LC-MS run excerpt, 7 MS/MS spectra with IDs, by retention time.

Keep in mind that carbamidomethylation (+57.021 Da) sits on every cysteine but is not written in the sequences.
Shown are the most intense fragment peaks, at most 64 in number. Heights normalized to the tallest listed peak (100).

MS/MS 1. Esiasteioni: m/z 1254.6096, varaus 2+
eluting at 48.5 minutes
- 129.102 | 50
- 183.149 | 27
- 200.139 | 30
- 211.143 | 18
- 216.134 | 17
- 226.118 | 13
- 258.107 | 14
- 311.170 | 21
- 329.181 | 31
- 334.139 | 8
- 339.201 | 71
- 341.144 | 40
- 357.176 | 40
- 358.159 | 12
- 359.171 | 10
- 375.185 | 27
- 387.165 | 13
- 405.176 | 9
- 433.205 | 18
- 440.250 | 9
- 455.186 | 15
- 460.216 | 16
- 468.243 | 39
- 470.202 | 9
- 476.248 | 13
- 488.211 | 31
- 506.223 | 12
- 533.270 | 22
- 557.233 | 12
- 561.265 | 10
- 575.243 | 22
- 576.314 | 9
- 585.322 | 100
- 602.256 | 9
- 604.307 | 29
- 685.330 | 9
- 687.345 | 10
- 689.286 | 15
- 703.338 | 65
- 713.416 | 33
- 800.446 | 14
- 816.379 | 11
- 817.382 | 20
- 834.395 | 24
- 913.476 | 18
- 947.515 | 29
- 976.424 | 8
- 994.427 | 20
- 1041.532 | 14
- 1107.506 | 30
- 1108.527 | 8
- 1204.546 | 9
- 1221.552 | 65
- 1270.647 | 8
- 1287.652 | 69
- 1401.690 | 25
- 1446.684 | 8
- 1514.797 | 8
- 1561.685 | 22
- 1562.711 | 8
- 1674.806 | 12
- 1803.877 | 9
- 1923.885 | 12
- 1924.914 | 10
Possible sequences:
  AKEFGATECINPQDFSKPIQEV (high)
Mods: only the fixed ones; Measured neutral mass: 2507.205 Da; Residues whose order the peaks leave open: A1-K2, T7-E8, P12-D14, P18-I19, Q20-V22
Fragment matches: internal-PI-CO 183.149, b2 200.139, internal-PI 211.143, internal-SK 216.134, internal-PQ 226.118, internal-QE 258.107, b3-H2O 311.170, b3 329.181, internal-EFG 334.139, internal-PIQ 339.201, internal-PQD 341.144, y3-H2O 357.176, y3-NH3 358.159, y3 375.185, internal-EFGA 405.176, internal-NPQD 455.186, internal-PIQE 468.243, b4 476.248, internal-PQDF 488.211, b5 533.270, internal-PQDFS 575.243, a6 576.314, y5 585.322, b6 604.307, b7-H2O 687.345, internal-PQDFSK 703.338, y6 713.416, y7 800.446, b8-H2O 816.379, b8 834.395, y8 947.515, b9-H2O 976.424, b9 994.427, b10 1107.506, b11 1221.552, y11 1287.652, y12 1401.690, b14 1561.685, y14 1674.806, b17 1923.885

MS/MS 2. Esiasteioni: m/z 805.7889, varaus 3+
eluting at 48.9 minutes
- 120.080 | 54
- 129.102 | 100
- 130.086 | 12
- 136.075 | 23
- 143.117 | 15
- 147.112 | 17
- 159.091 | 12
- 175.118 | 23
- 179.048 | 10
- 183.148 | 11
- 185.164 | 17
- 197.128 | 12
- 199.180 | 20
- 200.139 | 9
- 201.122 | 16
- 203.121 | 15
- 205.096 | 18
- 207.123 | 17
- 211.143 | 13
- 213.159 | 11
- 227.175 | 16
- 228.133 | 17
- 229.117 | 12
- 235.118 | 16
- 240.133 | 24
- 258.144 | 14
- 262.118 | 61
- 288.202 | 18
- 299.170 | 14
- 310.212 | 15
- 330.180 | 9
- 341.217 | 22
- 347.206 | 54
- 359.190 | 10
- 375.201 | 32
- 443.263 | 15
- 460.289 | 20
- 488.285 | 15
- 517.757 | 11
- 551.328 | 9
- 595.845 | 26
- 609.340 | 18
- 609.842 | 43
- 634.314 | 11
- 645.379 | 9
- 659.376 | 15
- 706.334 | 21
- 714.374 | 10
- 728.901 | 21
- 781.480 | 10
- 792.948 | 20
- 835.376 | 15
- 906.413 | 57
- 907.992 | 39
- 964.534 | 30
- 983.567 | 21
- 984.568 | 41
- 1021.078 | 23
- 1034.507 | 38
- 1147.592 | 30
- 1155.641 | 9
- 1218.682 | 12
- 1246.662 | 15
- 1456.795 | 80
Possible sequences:
  FGGLLLTEKPIVLKAESRDETV (high)
Mods: none; Measured neutral mass: 2414.345 Da; Residues whose order the peaks leave open: F1-G2, T7-E8, P10-I11, S17-V22
Fragment matches: F immonium 120.080, internal-PI-CO 183.148, internal-IV-CO 185.164, internal-LL-CO 199.180, internal-KA 200.139, y2-H2O 201.122, b2 205.096, internal-PI 211.143, internal-IV 213.159, internal-LL 227.175, internal-GGL 228.133, internal-EK-H2O 240.133, internal-EK 258.144, b3 262.118, internal-PIV 310.212, internal-GGLL 341.217, a4 347.206, internal-TEK 359.190, b4 375.201, a5 460.289, b5 488.285, y9 2+ 517.757, y6 706.334, y13 2+ 728.901, y14 2+ 792.948, y7 835.376, y8 906.413, y16 2+ 907.992, y17 2+ 964.534, y18 2+ 1021.078, y9 1034.507, y10 1147.592, y11 1246.662, y13 1456.795

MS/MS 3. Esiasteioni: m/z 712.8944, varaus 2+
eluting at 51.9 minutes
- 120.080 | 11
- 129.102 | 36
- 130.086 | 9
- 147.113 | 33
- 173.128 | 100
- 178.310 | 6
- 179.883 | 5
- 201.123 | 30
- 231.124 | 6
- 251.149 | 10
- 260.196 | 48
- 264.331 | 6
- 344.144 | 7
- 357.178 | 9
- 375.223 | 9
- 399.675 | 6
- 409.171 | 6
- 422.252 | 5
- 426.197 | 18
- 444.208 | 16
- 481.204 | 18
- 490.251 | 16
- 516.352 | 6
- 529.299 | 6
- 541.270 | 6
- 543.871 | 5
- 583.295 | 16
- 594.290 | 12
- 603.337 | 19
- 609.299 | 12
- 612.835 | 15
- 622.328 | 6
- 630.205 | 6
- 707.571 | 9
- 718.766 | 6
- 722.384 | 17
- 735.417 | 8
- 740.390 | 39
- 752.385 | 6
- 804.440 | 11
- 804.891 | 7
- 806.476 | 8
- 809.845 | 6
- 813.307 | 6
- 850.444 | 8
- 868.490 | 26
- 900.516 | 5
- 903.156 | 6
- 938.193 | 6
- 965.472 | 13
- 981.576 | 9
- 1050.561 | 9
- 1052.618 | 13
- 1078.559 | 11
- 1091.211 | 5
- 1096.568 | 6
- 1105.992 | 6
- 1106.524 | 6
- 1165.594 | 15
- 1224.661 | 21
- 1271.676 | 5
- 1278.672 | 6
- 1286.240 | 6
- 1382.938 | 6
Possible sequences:
  SLGDAIKHLDDLK (high)
Mods: none; Measured neutral mass: 1423.774 Da; Residues whose order the peaks leave open: S1-L2, G3-D4
Fragment matches: y1-H2O 129.102, y1-NH3 130.086, y1 147.113, a2 173.128, b2 201.123, internal-HL 251.149, y2 260.196, internal-LDD 344.144, internal-LGDA 357.178, y3 375.223, b5-H2O 426.197, b5 444.208, internal-HLDD 481.204, y4 490.251, b11 2+ 583.295, y5 603.337, y11 2+ 612.835, y6-H2O 722.384, y6 740.390, b8-H2O 804.440, y7 868.490, y8 981.576, b10 1050.561, y9 1052.618, b11 1165.594, y11 1224.661, b12 1278.672

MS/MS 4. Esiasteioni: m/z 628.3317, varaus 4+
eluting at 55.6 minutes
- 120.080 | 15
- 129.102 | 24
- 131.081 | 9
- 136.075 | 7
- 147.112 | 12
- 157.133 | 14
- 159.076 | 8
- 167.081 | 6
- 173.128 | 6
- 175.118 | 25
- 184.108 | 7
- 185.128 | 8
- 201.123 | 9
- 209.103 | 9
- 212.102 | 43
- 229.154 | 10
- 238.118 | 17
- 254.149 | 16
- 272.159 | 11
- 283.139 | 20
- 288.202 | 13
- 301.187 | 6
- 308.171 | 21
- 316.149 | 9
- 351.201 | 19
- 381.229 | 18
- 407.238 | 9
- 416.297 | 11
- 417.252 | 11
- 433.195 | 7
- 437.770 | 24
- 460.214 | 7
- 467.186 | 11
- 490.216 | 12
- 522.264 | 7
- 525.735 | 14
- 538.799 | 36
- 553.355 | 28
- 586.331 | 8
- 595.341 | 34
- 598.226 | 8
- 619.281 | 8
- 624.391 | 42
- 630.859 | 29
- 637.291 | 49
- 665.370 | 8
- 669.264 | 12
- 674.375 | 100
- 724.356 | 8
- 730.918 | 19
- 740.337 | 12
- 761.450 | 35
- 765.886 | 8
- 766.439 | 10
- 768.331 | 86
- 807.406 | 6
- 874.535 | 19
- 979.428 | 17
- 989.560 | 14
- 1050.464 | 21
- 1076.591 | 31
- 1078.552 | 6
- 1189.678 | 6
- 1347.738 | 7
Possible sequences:
  VAHVDDMPNALSALSDLHAHKLR (high)
Mods: none; Measured neutral mass: 2509.298 Da; Residues whose order the peaks leave open: V1-H3
Fragment matches: internal-SA-CO 131.081, internal-AL-CO 157.133, internal-SA 159.076, internal-LS-CO 173.128, y1 175.118, internal-PN-CO 184.108, internal-AL 185.128, internal-LS 201.123, internal-AH 209.103, internal-PN 212.102, internal-ALS-H2O 254.149, internal-ALS 272.159, internal-PNA 283.139, y2 288.202, b3 308.171, internal-LSD 316.149, y6 2+ 381.229, b4 407.238, y3 416.297, b8 2+ 433.195, y7 2+ 437.770, internal-HVDD 467.186, b9 2+ 490.216, b5 522.264, b10 2+ 525.735, y9 2+ 538.799, y4 553.355, y10-H2O 2+ 586.331, y10 2+ 595.341, b6-H2O 619.281, y5 624.391, y11 2+ 630.859, b6 637.291, y12-H2O 2+ 665.370, y12 2+ 674.375, y13 2+ 730.918, a7 740.337, y6 761.450, y14 2+ 766.439, b7 768.331, y7 874.535, b9 979.428, y8 989.560, b10 1050.464, y9 1076.591, y10 1189.678, y12 1347.738

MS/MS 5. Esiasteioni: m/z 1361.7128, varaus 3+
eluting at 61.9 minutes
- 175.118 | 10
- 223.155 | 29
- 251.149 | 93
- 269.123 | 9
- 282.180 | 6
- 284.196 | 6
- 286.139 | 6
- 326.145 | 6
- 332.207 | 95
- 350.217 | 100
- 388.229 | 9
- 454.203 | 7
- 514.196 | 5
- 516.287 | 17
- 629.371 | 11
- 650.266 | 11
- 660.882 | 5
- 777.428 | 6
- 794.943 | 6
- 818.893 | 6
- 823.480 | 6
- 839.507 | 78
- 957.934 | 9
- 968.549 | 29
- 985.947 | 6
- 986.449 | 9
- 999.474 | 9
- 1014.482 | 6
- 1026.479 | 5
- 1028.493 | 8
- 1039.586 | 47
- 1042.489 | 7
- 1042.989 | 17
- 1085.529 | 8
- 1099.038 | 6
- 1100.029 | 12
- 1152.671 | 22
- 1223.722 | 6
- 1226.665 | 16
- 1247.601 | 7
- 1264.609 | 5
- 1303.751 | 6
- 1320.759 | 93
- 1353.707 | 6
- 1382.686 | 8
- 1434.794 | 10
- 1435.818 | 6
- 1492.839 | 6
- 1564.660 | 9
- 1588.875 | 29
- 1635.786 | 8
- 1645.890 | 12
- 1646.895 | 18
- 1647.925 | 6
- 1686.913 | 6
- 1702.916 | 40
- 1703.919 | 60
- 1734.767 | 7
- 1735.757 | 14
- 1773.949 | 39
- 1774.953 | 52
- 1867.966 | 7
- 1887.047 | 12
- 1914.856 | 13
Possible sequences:
  HLVPWNHDFTKMEYDGILIAGGPGNPALAEPLIQNVR (high)
Mods: none; Measured neutral mass: 4082.117 Da; Residues whose order the peaks leave open: H1-L2, P4-D8, F9-T10, K11-G16, P23-G24, P26-A27, P31-L32, N35-V36
Fragment matches: y1 175.118, a2 223.155, b2 251.149, internal-PGN 269.123, internal-PAL 282.180, internal-GIL 284.196, internal-DGI 286.139, internal-GPGN 326.145, b3-H2O 332.207, b3 350.217, y3 388.229, y4 516.287, y5 629.371, internal-PWNHD 650.266, y12 2+ 660.882, y15 2+ 794.943, y7 839.507, y8 968.549, b16 2+ 985.947, b16 2+ M+1 986.449, b8 999.474, y9 1039.586, b17 2+ 1042.489, b17 2+ M+1 1042.989, y10 1152.671, b10 1247.601, y12 1320.759, y13 1434.794, y15 1588.875, y16 1645.890, y16 M+1 1646.895, y17 1702.916, y17 M+1 1703.919, y18 1773.949, y18 M+1 1774.953, y19 1887.047

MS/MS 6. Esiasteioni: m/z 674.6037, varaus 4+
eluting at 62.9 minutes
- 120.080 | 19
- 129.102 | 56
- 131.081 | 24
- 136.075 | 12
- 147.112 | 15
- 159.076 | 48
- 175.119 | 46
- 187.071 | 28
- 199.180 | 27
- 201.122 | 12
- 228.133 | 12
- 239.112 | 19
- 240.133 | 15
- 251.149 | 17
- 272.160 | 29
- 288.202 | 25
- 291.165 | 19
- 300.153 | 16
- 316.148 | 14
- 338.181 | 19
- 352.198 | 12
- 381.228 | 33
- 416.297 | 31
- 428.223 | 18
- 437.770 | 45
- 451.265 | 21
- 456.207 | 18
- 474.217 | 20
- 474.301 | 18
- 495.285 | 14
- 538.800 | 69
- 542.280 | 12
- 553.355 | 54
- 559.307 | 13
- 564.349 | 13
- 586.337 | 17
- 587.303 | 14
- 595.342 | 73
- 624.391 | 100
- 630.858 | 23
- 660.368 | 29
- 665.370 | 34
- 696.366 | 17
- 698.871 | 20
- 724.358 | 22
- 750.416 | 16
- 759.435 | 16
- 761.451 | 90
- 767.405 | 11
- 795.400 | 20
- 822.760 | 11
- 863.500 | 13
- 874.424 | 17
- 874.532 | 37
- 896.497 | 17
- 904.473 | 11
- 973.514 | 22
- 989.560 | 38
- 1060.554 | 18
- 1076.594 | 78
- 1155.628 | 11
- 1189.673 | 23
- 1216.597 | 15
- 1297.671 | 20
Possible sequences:
  NAVAHVDDMPNALSALSDLHAHKLR (fairly high)
Mods: none; Measured neutral mass: 2694.386 Da; Residues whose order the peaks leave open: N1-S14
Fragment matches: internal-SA-CO 131.081, internal-SA 159.076, y1 175.119, internal-LS 201.122, internal-LH 251.149, internal-ALS 272.160, y2 288.202, internal-LSD 316.148, b4-H2O 338.181, y6 2+ 381.228, y3 416.297, y7 2+ 437.770, y8 2+ 495.285, y9 2+ 538.800, y4 553.355, y10-H2O 2+ 586.337, y10 2+ 595.342, y5 624.391, y11 2+ 630.858, y12-H2O 2+ 665.370, y6 761.451, y7 874.532, y8 989.560, y9 1076.594, y10 1189.673

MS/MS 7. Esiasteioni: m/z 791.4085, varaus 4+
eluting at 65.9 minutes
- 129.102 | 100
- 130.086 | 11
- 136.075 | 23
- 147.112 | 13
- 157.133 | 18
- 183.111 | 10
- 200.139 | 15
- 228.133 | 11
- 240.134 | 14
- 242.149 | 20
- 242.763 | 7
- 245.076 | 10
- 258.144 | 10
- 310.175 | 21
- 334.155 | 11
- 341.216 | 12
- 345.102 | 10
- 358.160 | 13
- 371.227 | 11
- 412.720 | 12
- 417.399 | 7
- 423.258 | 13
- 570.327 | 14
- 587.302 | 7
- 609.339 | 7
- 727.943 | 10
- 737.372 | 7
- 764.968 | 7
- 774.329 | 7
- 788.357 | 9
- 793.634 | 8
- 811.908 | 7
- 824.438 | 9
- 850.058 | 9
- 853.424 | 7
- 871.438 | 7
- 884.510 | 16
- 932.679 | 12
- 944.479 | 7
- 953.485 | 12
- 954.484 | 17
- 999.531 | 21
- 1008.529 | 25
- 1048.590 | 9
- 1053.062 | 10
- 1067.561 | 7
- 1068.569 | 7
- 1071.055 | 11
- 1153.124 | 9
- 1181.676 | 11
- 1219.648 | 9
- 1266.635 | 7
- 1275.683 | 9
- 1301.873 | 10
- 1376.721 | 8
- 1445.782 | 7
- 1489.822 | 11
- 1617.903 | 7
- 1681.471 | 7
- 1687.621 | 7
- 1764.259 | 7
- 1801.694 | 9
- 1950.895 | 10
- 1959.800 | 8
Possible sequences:
  AKAIDDNMSLDEIEKLTYIDKWFLYK (fairly high)
Mods: none; Measured neutral mass: 3161.605 Da; Residues whose order the peaks leave open: A1-K2, A3-E14, Y18-I19, K21-W22
Fragment matches: y1-H2O 129.102, y1-NH3 130.086, Y immonium 136.075, y1 147.112, b2-NH3 183.111, b2 200.139, y2 310.175, internal-DDN 345.102, internal-LDE 358.160, internal-IEK 371.227, y3 423.258, y4 570.327, y6 884.510, b17 2+ 944.479, y7 999.531, y20-NH3 2+ 1266.635, y9 1275.683, y10 1376.721, y11 1489.822, y12 1617.903

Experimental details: The analysed material came from Homo sapiens. Fragmentation technique: HCD.